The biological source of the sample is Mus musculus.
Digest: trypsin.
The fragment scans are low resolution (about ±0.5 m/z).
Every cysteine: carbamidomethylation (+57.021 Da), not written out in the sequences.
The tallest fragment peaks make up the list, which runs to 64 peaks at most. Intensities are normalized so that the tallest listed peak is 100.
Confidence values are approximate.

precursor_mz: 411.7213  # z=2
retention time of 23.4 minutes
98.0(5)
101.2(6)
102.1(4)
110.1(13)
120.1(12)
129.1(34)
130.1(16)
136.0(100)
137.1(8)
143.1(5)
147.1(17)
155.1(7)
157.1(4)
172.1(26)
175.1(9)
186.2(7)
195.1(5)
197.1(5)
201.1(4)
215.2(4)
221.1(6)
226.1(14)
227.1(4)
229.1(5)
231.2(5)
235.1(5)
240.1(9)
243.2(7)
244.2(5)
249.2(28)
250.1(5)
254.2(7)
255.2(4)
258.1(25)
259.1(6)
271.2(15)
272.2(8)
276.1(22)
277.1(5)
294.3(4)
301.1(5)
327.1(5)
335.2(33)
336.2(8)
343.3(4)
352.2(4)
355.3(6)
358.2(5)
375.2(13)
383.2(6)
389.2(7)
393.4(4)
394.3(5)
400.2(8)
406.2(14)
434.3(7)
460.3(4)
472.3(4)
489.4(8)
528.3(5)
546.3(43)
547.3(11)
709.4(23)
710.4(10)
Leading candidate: QFSALEK (65%); alternatively FSAQLEK (30%)
Precursor neutral mass: 821.428 Da
Peak assignments (top candidate):
120.1	immonium F
129.1	y1-18
147.1	y1
258.1	b2-18 or y2-18
276.1	b2 or y2
335.2	a3
389.2	y3
406.2	a4
460.3	y4
547.3	y5 or b5